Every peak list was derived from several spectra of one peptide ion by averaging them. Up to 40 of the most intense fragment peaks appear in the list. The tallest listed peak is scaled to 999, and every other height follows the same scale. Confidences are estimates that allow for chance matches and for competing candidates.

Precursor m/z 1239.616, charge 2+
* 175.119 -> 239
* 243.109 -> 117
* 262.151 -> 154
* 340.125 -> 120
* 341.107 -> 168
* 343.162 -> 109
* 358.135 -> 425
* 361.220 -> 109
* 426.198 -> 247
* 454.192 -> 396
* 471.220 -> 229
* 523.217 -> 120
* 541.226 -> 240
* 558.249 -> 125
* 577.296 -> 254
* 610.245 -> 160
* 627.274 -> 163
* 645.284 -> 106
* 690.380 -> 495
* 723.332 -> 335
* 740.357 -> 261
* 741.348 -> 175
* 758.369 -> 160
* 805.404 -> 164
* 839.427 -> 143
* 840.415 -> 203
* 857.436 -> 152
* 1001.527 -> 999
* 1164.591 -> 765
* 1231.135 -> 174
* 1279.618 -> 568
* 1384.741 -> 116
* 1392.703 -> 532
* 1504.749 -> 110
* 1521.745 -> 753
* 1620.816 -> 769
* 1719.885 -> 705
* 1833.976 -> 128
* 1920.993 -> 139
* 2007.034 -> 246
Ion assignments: 175.119 is y1; 262.151 is y2; 341.107 is b3-H2O; 361.220 is y3; 454.192 is b4-H2O; 541.226 is b5-H2O; 577.296 is y5; 690.380 is y6; 741.348 is b7-H2O; 805.404 is y7; 840.415 is b8-H2O; 1001.527 is y9; 1164.591 is y10; 1279.618 is y11; 1392.703 is y12; 1521.745 is y13; 1620.816 is y14; 1719.885 is y15; 2007.034 is y18
Best match: QN(deam)DISSIVVELDYPVDISEVSR, 0.99
Modified residues: deamidation on N2
Calculated monoisotopic mass: 2477.2173 Da
Intensity explained: 69%
Organism: Escherichia coli

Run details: The sample analysed here came from Escherichia coli. Peptide fragmentation: HCD.